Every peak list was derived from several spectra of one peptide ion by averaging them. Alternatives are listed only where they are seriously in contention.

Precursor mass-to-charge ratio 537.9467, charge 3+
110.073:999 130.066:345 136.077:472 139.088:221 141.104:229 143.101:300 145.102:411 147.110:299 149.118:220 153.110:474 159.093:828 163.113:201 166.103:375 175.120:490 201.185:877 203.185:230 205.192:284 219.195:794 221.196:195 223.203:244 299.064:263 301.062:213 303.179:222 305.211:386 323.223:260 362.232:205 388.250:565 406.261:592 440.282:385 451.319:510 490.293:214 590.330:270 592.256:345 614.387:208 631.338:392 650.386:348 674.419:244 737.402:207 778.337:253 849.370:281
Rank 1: [iTRAQ8plex]-TPFLAWC[Carbamidomethyl]EQR (99%)
Modifications: an iTRAQ 8-plex tag on the N-terminus and carbamidomethylation on C7
Molecular formula: C66[13C]7H110N19[15N]O19S
Theoretical neutral mass: 1610.8182 Da
Cleavages seen: 7 of 9
Fragment assignments: y1 at 175.120 | y2 at 303.179 | y4 at 592.256 | y5 at 778.337 | y6 at 849.370 | b1 at 406.261 | b3 at 650.386 | immonium W at 159.093 | cleaved tag at 305.211

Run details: Organism of origin: Escherichia coli. Fragmented by HCD.